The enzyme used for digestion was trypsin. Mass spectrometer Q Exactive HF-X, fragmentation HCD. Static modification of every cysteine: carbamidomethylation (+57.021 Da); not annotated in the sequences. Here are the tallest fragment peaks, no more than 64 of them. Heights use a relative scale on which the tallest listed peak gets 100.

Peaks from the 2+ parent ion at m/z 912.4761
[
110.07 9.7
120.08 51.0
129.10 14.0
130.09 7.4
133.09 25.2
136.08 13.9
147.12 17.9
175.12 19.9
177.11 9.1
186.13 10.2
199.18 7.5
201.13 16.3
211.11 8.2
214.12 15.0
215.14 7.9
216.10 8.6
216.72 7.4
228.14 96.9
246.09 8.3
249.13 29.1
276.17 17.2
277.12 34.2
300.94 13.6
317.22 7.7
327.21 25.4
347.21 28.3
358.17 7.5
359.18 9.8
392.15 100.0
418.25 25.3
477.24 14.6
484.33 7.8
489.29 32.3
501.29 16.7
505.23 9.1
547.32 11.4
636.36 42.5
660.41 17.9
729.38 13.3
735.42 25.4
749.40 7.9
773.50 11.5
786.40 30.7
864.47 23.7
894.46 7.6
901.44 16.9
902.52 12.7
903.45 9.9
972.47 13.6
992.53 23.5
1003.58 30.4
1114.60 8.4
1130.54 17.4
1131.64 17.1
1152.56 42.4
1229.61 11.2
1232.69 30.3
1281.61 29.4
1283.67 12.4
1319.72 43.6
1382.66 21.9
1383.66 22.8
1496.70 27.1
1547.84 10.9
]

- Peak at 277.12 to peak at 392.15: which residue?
  They sit 115.03 apart, and that matches aspartate (D) (residue mass 115.03).

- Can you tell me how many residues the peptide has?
  Its length is 16 residues.

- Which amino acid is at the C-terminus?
  Lysine [K].

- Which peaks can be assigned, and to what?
  120.08,imm F
129.10,y1-H2O
130.09,y1-NH3
147.12,y1
249.13,a2
277.12,b2
317.22,y3
358.17,int. EDL
392.15,b3
477.24,a4
505.23,b4
660.41,y6
1003.58,y9
1114.60,y10-NH3
1131.64,y10
1232.69,y11
1319.72,y12
1547.84,y14

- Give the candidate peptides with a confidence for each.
  - FEDLSTQTEILETGIK (90%)